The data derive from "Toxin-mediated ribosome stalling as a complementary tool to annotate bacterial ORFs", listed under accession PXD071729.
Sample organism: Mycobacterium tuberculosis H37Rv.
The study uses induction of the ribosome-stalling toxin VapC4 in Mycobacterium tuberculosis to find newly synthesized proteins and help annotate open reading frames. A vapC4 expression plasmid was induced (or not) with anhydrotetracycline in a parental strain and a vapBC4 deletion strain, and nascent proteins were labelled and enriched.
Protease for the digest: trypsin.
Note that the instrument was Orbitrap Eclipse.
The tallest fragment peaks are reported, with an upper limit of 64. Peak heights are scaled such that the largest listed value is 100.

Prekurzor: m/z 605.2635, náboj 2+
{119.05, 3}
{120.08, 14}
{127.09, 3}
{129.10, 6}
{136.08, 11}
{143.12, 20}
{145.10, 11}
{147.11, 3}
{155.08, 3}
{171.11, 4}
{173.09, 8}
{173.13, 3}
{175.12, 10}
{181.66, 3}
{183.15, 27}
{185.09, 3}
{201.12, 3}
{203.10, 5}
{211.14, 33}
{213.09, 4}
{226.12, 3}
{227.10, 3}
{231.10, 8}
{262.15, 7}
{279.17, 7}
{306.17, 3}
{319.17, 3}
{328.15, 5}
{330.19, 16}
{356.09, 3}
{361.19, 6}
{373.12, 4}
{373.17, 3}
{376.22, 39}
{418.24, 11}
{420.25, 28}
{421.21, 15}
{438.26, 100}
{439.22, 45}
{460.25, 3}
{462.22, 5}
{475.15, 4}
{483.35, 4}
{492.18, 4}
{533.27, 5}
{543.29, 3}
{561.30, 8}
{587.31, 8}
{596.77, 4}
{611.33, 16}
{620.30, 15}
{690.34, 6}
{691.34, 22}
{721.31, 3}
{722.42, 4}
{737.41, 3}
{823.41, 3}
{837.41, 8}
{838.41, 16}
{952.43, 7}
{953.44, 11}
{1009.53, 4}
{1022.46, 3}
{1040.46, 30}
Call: C[+57.0215]PDFEVAESR (confidence 90%)
Mods: carbamidomethylation on C1
Cleavages seen: 7 of 9
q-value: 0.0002
Protein match: Cytochrome P450 130 (cyp130, P9WPN5)
Residues: 375-384
Neutral mass: 1208.512 Da
Assigned peaks: 120.08 (imm(F)); 175.12 (y1); 262.15 (y2); 373.12 (b3); 462.22 (y4); 543.29 (y5-H2O); 561.30 (y5); 690.34 (y6); 837.41 (y7); 952.43 (y8)